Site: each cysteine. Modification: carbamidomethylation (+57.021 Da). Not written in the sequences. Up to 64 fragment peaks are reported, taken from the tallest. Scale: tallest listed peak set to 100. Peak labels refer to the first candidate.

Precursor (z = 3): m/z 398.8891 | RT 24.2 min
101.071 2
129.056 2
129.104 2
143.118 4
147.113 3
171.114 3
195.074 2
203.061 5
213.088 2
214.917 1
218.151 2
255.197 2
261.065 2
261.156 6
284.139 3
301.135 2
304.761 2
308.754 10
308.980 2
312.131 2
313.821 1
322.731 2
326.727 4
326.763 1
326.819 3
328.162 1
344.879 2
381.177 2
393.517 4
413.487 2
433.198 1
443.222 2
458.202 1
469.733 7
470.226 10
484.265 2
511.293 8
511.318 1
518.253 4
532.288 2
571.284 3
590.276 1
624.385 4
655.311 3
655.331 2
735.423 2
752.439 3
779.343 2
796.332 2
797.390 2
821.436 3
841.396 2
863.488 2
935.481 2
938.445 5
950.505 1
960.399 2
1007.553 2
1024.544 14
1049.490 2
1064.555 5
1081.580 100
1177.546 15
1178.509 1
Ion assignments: 147.113: y1 +K; 261.156: y2 +N; 511.293: y4 +LH; 624.385: y5 +L; 752.439: y6 +Q; 484.265: y8^2 +SQ; 1024.544: y9 +G; 1081.580: y10 +G; 171.114: b2 +LG; 443.222: b5 +GSQ; 571.284: b6 +Q; 735.423: y6-NH3; 863.488: y7-NH3; 950.505: y8-NH3; 1064.555: y10-NH3; 532.288: y10-H2O^2; 143.118: a2; 101.071: Imm-Q
Suggested sequence: LGGSQQLLHNK - almost certain
Molecular formula: C51H87N17O16
Monoisotopic mass: 1193.6517 Da
Precursor error: -5.2 ppm
Share of listed intensity explained: 56%
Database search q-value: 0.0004
Precursor neutral mass: 1193.645 Da
Residues the ladder does not order: S4-Q5, L8-H9

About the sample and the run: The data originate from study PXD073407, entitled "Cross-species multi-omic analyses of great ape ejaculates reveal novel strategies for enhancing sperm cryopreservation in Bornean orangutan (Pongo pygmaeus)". The study's record names Pan troglodytes and Pongo pygmaeus. Recorded for this sample: material: seminal plasma. The sample was digested using trypsin. MS used: Orbitrap Fusion.